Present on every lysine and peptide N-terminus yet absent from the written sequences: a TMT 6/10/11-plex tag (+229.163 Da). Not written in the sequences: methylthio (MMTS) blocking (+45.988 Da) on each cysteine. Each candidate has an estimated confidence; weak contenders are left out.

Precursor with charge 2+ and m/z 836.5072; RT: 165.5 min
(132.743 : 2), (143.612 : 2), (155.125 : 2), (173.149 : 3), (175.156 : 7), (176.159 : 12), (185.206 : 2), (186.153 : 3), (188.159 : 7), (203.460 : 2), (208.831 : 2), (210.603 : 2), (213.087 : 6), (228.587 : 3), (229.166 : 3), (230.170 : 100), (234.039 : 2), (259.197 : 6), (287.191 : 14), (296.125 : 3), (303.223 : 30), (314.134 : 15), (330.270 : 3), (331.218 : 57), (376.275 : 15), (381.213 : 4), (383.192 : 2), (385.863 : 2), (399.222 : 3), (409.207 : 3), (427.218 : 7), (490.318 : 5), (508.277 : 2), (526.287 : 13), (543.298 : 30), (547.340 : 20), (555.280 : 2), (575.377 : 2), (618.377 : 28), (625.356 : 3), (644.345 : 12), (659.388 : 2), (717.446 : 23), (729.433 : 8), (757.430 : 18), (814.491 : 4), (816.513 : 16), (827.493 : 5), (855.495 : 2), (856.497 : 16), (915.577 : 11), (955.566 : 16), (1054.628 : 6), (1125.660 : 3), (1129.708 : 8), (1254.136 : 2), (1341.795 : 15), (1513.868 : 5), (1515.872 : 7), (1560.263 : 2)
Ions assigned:
213.087  PD internal
230.170  tag ion
296.125  PDT-H2O internal
303.223  a1+
314.134  PDT internal
331.218  b1+
376.275  y1+
427.218  PDTI internal
490.318  y2+
526.287  PDTIV internal
543.298  b3+
547.340  y3+
618.377  y4+
625.356  PDTIVV internal
644.345  b4+
717.446  y5+
729.433  a5+
757.430  b5+
816.513  y6+
827.493  prec-H2O++
856.497  b6+
915.577  y7+
955.566  b7+
1054.628  b8+
1129.708  y9+
1341.795  y11+
Best hit: TPDTIVVVAGNK (almost certain)
Chemical formula: C69[13C]8H132N16[15N]2O22; Theoretical neutral mass: 1670.9973 Da; Intensity explained: 79%; Cleavages seen: 10 of 11; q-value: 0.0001; From protein: Myosin-binding protein C, cardiac-type (MYBPC3, A0A5F9D9Z5); Residues: 632-643; Observed mass: 1671.000 Da; Residues the ladder does not order: P2-D3

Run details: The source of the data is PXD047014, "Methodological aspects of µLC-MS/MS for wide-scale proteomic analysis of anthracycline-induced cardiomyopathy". Origin (species): Oryctolagus cuniculus. Sample details: strain: New Zealand White; material: left ventricular myocardium; tmt channels: daunorubicin-treated and saline control, 3 animals each. Proteolysis: trypsin. Fragmentation was carried out by HCD, with Q Exactive as the instrument.